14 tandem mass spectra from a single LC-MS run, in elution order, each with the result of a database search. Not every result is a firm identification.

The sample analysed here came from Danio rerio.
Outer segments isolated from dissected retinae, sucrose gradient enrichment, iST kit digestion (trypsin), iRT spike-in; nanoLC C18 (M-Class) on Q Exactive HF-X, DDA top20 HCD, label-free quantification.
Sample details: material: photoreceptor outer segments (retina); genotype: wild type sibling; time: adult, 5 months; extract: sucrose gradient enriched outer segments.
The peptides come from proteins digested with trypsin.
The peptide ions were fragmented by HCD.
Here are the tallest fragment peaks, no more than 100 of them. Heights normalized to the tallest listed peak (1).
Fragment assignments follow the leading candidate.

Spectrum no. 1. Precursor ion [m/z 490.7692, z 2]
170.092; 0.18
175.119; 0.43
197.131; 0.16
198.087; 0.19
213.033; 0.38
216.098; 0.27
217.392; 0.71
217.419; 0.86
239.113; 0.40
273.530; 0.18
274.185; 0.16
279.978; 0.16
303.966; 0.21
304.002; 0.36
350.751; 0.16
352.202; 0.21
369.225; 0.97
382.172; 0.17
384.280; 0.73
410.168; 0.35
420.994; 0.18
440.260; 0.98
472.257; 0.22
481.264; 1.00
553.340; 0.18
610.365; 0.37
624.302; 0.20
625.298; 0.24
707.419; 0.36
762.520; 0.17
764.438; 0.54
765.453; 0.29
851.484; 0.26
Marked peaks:
175.119 y1
198.087 b2-H2O
216.098 b2
352.202 y3-NH3
369.225 y3
410.168 b5-NH3
440.260 y4
481.264 precursor-H2O++
553.340 y5
610.365 y6
707.419 y7
764.438 y8
851.484 y9
First choice: QSGPGLAPPR as its M+1 isotope
P(correct): 99%
Alternatives: n/a
Modifications: none; Matched intensity: 50%

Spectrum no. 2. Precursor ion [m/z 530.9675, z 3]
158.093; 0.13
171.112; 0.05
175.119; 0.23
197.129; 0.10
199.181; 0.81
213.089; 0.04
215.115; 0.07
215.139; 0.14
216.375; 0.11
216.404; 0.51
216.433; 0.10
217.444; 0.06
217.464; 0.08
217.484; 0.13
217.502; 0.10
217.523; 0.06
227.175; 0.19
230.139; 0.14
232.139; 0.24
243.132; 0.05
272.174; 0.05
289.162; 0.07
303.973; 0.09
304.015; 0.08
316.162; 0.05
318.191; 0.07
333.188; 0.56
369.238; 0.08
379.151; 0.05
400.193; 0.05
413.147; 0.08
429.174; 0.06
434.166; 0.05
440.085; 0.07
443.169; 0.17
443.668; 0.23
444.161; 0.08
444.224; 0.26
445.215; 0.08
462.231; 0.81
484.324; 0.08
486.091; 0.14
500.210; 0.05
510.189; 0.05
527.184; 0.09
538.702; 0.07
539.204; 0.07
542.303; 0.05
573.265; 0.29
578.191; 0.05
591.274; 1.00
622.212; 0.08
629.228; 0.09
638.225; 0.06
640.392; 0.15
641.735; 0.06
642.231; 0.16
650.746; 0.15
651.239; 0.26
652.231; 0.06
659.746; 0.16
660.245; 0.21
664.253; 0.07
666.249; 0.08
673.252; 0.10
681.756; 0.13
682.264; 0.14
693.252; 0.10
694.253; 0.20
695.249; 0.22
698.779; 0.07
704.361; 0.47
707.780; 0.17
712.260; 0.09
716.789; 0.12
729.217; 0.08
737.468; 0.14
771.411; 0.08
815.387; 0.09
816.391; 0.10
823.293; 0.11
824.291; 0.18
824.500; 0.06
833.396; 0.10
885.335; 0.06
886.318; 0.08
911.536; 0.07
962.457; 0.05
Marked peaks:
158.093 y1-NH3
175.119 y1
272.174 y2
369.238 y7++
484.324 y4
542.303 b5
737.468 y7
824.500 y8
911.536 y9
First choice: M(+15.99)PVVVHSSPGVVLPR as its M+1 isotope
P(correct): 70%
Alternatives: n/a

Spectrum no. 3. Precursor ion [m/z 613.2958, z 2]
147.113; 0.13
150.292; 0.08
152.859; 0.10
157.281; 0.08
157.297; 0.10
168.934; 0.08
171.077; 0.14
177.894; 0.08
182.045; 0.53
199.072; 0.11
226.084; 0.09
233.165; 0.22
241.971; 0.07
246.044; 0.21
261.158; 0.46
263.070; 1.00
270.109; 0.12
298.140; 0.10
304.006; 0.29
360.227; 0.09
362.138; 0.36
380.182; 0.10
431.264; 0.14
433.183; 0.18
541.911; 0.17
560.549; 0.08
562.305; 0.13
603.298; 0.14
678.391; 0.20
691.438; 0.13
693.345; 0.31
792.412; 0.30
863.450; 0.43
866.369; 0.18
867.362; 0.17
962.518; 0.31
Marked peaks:
147.113 y1
199.072 b2-CH4SO
261.158 y2
263.070 b2
298.140 b3-CH4SO
360.227 y3
362.138 b3
431.264 y4
433.183 b4
562.305 y5
693.345 y6
792.412 y7
863.450 y8
962.518 y9
First choice: DM(+15.99)VAVMMAVNK as its M+1 isotope
P(correct): 99%
Alternatives: n/a
Modifications: oxidation on M2; Matched intensity: 55%

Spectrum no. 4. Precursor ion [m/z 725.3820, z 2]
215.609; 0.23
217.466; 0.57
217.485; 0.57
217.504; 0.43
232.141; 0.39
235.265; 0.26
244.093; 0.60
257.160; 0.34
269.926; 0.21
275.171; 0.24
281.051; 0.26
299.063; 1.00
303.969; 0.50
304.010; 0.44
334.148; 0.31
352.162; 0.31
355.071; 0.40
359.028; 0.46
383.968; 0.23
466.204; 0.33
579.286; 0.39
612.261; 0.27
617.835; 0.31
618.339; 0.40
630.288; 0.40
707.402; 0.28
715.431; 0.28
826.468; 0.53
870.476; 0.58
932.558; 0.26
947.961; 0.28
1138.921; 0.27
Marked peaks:
257.160 y2-H2O
275.171 y2
334.148 b3-H2O
352.162 b3
466.204 b4
579.286 b5
617.835 y10++
618.339 y10++ M+1
707.402 y6
870.476 y7
First choice: DVHNLYGLYVQK as its M+1 isotope
P(correct): 50%
Alternatives: DVHNIYGLYVQK as its M+1 isotope, 50%
Mass alone cannot separate the I and L versions.

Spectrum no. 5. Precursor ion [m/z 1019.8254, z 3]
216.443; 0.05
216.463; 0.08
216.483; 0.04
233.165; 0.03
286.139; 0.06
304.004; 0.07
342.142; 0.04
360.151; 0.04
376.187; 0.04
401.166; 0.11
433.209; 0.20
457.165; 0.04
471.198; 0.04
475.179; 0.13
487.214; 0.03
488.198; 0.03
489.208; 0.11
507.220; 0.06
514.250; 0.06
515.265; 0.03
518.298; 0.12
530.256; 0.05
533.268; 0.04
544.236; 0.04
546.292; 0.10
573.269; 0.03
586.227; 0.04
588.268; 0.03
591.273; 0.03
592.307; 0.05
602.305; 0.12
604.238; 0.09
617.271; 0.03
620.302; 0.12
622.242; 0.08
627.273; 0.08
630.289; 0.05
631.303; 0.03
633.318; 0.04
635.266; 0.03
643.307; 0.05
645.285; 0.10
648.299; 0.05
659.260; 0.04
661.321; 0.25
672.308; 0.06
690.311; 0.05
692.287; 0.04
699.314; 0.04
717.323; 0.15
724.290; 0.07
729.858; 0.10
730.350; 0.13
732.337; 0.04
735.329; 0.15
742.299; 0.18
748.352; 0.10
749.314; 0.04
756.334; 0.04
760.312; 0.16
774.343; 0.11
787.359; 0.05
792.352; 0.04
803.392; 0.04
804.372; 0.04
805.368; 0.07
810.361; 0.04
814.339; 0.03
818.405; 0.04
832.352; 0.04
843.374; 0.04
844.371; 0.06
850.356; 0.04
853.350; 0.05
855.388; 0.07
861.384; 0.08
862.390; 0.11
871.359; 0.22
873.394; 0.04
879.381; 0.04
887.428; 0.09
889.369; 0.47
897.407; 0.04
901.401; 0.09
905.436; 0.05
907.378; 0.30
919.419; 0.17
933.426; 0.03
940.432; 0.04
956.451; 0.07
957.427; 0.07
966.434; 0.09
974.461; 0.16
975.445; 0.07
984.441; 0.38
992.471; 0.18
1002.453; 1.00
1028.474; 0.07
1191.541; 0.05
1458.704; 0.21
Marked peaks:
433.209 y3
530.256 y4
631.303 y5
729.858 y14++
843.374 y7-H2O
844.371 y7-NH3
861.384 y7
862.390 y7 M+1
1028.474 b11
1191.541 y11
1458.704 y14
First choice: QAQNASSNGAVGPSSQIPGLSATAETTPEER as its M+2 isotope
P(correct): 45%
Alternatives: n/a

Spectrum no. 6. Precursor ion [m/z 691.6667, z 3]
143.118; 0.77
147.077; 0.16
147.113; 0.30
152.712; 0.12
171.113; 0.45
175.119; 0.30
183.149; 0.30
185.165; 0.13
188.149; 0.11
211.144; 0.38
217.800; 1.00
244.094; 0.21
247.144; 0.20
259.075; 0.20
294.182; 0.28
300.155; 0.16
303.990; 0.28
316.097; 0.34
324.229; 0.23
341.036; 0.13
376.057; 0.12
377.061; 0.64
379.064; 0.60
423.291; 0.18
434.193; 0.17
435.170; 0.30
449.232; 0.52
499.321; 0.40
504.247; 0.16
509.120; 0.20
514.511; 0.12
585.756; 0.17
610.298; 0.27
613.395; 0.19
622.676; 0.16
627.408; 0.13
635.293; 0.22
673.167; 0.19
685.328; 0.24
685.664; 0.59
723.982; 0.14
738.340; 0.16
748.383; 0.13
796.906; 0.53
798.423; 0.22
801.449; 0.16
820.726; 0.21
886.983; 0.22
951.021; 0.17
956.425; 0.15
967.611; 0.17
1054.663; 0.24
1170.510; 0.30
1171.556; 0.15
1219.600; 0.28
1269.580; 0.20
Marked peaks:
175.119 y1
259.075 b2-NH3
316.097 b3-NH3
324.229 internal-PII
434.193 y4
585.756 y10++
635.293 y11++
685.328 precursor-H2O+++
685.664 precursor-NH3+++
748.383 y13++
796.906 y14++
956.425 y8
1170.510 y10
1269.580 y11
First choice: QM(+15.99)GFPIIVVDQEQHGSDR as its M+1 isotope
P(correct): 85%
Alternatives: n/a
Modifications: oxidation on M2; Matched intensity: 25%

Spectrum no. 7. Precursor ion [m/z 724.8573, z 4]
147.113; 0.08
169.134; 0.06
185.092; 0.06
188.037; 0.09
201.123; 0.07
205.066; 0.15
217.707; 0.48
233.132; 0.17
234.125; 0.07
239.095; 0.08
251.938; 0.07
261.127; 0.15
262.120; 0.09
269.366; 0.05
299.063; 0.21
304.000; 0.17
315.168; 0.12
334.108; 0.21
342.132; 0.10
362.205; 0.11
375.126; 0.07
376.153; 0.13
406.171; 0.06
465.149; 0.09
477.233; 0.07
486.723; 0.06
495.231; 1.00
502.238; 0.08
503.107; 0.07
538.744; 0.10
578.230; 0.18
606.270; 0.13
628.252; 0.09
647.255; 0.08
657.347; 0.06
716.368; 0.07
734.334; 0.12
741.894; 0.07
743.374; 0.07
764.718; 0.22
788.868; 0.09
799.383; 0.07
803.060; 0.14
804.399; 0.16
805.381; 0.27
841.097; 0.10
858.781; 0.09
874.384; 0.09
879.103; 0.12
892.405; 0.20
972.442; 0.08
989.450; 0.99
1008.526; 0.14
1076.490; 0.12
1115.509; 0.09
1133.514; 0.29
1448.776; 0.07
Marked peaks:
147.113 y1
185.092 internal-SP
201.123 internal-LS
205.066 internal-GM(+15.99)
234.125 internal-NF-CO
262.120 internal-NF
315.168 internal-SIN
334.108 internal-GM(+15.99)E
362.205 y3
406.171 internal-NFGS
465.149 internal-GM(+15.99)EM
477.233 y4
486.723 y9-NH3++
495.231 y9++
538.744 y10++
606.270 y5
734.334 y6
788.868 y15-H2O++
805.381 y7
874.384 y8-H2O
892.405 y8
972.442 y9-NH3
989.450 y9
1076.490 y10
1115.509 y11-H2O
1133.514 y11
First choice: SALAIIRGM(+15.99)EMLSINFGSPSAQEDSQK
P(correct): 45%
Alternatives: SALAIIRGMEM(+15.99)LSINFGSPSAQEDSQK, 45%
The doubt is over which residue is modified.

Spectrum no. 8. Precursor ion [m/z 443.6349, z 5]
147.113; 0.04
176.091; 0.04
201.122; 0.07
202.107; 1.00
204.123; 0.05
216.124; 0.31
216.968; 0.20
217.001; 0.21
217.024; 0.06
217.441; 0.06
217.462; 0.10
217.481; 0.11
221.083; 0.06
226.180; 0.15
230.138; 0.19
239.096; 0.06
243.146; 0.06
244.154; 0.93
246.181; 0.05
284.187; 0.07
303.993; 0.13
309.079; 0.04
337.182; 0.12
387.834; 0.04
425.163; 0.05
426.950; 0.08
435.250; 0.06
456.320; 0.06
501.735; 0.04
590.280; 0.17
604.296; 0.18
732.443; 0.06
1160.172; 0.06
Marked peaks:
147.113 y1
201.122 b2
246.181 y2
435.250 y7++
456.320 y4
501.735 b9++
604.296 b5
732.443 y6
First choice: ISHEHSPVDLEVHFEPLVK as its M+2 isotope
P(correct): 90%
Alternatives: n/a
Modifications: none; Matched intensity: 11%

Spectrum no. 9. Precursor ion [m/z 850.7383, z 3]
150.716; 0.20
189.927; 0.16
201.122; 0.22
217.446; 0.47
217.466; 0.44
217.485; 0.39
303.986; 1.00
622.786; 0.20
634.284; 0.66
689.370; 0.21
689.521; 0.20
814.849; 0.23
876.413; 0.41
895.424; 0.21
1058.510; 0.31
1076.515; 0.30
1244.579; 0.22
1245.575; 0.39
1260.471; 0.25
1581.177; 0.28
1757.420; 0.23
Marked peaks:
622.786 b10++
634.284 y5
876.413 y7
895.424 b7
1058.510 b8
1076.515 y9
1244.579 b10
1245.575 b10 M+1
First choice: IREYFDAYGEVESIELPM(+15.99)ENK as its M+2 isotope
P(correct): 90%
Alternatives: n/a
Modifications: oxidation on M18; Matched intensity: 39%

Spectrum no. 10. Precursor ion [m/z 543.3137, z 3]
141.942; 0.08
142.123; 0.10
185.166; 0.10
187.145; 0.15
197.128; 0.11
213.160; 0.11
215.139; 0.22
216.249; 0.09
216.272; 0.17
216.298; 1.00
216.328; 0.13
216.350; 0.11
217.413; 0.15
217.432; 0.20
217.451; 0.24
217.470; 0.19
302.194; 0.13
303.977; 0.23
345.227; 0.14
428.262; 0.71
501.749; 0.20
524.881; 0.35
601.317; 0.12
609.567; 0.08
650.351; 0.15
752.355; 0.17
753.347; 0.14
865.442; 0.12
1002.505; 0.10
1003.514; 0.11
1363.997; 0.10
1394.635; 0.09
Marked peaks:
187.145 a2
197.128 b2-H2O
215.139 b2
345.227 y3
501.749 y8++
650.351 y11++
752.355 y6
865.442 y7
1002.505 y8
1003.514 y8 M+1
First choice: LTLVVVHIYEDGIR as its M+1 isotope
P(correct): 90%
Alternatives: n/a
Modifications: none; Matched intensity: 24%

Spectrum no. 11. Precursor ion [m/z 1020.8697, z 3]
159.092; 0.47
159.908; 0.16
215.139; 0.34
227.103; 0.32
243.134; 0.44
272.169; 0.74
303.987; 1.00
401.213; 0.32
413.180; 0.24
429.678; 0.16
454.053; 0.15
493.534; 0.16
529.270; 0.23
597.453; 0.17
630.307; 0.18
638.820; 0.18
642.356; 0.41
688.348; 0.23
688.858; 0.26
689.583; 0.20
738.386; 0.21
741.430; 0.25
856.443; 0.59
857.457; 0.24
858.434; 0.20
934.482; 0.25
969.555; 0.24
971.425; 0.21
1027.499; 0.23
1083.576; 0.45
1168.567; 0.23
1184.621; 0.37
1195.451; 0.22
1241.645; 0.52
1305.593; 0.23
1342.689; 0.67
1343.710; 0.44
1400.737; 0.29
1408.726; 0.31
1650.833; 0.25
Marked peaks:
159.092 W immonium
215.139 a2
227.103 internal-EP
243.134 b2
272.169 y2
401.213 y3
413.180 internal-PEW
529.270 y4
642.356 y5
741.430 y6
856.443 y7
1083.576 y9
1184.621 y10
1241.645 y11
1342.689 y12
1408.726 y26++
First choice: IEPEWSIASGHTPLVVTGTNLDVIQEPR as its M+2 isotope
P(correct): 90%
Alternatives: n/a
Modifications: none; Matched intensity: 52%

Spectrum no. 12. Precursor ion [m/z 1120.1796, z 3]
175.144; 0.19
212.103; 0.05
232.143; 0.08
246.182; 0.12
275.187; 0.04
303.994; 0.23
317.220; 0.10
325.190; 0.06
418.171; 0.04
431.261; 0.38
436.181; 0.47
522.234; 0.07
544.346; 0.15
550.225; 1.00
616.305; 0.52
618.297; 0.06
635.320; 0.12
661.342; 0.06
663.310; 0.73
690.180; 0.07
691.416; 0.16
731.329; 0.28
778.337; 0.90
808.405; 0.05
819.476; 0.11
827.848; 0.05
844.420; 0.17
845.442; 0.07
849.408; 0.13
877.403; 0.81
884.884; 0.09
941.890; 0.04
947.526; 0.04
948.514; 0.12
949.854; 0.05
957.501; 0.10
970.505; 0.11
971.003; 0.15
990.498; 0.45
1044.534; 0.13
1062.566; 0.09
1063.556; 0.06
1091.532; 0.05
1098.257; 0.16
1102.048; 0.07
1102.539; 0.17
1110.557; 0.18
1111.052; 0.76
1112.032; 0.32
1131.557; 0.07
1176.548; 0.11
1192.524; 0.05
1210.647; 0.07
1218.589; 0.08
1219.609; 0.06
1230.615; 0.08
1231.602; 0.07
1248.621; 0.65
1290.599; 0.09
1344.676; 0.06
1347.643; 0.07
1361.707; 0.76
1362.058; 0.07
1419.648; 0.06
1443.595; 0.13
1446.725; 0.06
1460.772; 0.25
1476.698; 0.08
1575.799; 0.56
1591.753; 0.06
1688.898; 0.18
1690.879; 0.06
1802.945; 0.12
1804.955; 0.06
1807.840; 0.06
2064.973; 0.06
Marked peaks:
232.143 y2
616.305 y6
661.342 b5
731.329 y7
808.405 b6
827.848 b13++
844.420 y8
957.501 y9
1044.534 y10
1131.557 y11
1218.589 y12
1347.643 y13
1419.648 b24++
1443.595 b11
1476.698 y14
First choice: RTQQFFDEM(+15.99)EDPNLLEESSSLLDPSEAGR as its M+2 isotope
P(correct): 85%
Alternatives: n/a
Modifications: oxidation on M9; Matched intensity: 13%

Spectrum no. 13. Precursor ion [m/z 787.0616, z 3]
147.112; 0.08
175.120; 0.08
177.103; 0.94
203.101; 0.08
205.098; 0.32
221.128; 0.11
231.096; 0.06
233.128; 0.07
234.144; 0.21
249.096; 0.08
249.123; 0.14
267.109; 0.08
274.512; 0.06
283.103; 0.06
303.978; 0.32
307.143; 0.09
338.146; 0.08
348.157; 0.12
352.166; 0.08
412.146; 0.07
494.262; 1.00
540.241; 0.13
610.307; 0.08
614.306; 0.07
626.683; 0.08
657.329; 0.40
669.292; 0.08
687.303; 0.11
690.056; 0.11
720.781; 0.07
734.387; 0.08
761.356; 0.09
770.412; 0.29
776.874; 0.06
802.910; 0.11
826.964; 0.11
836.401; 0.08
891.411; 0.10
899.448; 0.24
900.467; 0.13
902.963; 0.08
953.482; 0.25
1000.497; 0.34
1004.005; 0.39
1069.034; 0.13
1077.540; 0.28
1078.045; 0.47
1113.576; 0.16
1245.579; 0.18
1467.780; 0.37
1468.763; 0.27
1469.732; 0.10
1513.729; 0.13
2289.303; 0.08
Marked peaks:
147.112 y1
177.103 a2
203.101 internal-TT
205.098 b2
221.128 internal-FT-CO
231.096 internal-TE
234.144 y2
249.096 internal-EH-H2O
249.123 internal-FT
267.109 internal-EH
338.146 internal-AEH
348.157 internal-PYS
352.166 b3
494.262 y4
657.329 y5
734.387 y13++
770.412 y6
802.910 y14++
891.411 b8
899.448 y7
902.963 y16++
953.482 y17++
1000.497 y8
1004.005 y18++
1069.034 y19-NH3++
1077.540 y19++
1078.045 y19++ M+1
1113.576 y9
1245.579 b12
1467.780 y13
First choice: GFFTTAEHPSGILTELYPYSK as its M+1 isotope
P(correct): 99%
Alternatives: n/a
Modifications: none; Matched intensity: 74%

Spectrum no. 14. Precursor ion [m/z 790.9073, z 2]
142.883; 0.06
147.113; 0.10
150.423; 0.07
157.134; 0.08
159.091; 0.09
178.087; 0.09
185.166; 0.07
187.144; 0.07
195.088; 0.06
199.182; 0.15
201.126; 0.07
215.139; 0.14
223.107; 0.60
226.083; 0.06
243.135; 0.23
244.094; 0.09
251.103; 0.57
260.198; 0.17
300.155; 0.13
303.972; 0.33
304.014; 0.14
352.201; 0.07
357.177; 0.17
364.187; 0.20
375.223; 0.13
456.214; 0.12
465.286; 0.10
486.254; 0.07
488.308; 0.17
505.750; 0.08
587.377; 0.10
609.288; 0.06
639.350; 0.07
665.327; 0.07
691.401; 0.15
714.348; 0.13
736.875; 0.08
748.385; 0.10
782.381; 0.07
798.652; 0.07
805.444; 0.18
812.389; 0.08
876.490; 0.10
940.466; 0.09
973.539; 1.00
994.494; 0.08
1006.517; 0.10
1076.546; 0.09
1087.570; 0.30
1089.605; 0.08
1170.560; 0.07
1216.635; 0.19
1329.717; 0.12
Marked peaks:
147.113 y1
215.139 internal-LE-CO
223.107 a2
226.083 internal-EN-H2O
243.135 internal-LE
244.094 internal-EN
251.103 b2
260.198 y2
357.177 internal-LEN
364.187 b3
375.223 y3
488.308 y4
587.377 y5
805.444 y7
876.490 y8
973.539 y9
1216.635 y11
1329.717 y12
First choice: SYLENPASMVLDLK as its M+1 isotope
P(correct): 99%
Alternatives: n/a
Modifications: none; Matched intensity: 55%